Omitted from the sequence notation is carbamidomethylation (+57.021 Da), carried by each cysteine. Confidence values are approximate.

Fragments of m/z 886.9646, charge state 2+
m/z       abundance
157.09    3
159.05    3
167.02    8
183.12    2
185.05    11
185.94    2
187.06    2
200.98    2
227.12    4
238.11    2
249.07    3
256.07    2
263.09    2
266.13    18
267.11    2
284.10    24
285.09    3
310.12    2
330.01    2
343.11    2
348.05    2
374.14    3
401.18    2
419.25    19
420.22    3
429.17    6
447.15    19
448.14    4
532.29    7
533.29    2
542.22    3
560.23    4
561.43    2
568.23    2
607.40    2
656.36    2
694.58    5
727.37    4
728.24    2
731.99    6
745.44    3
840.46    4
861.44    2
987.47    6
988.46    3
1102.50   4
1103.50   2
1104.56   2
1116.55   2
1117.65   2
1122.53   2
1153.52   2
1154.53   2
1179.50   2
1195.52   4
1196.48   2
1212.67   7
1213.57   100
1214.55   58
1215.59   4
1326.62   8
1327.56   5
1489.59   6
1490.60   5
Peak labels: y3+ at 343.11 | y6+ at 656.36 | y7+ at 727.37 | y8+ at 840.46 | y9+ at 987.47 | y11+ at 1213.57 | y12+ at 1326.62 | y13++ at 745.44 | b3+ at 284.10 | b4+ at 447.15 | b5+ at 560.23 | y2-H2O+ at 238.11 | y11-H2O+ at 1195.52 | b3-H2O+ at 266.13 | b4-H2O+ at 429.17 | b5-H2O+ at 542.22 | a2+ at 157.09 | a4+ at 419.25 | a5+ at 532.29 | b2+ or y1+ at 185.05 | b4+ M+1 at 448.14 | y7+ M+1 at 728.24 | y9+ M+1 at 988.46 | y11+ M+1 at 1214.55 | y12+ M+1 at 1327.56
Assignment: PSVYIPEFIAANQSAR(+10.01) (confidence 0.99)
Elemental formula: C74[13C]6H123N17[15N]4O24
Error: +0.8 ppm
Source protein: Inositol-3-phosphate synthase 1 (ISYNA1, Q9NPH2)

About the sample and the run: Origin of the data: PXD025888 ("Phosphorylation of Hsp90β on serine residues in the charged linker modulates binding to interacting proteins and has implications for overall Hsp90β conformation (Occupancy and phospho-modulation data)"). Derived from Homo sapiens. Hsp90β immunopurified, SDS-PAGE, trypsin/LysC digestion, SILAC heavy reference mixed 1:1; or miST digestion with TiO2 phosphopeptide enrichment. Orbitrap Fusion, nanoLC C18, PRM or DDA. Source instrument: Orbitrap Fusion. Fragment masses are of low resolution, good to about 0.5 m/z.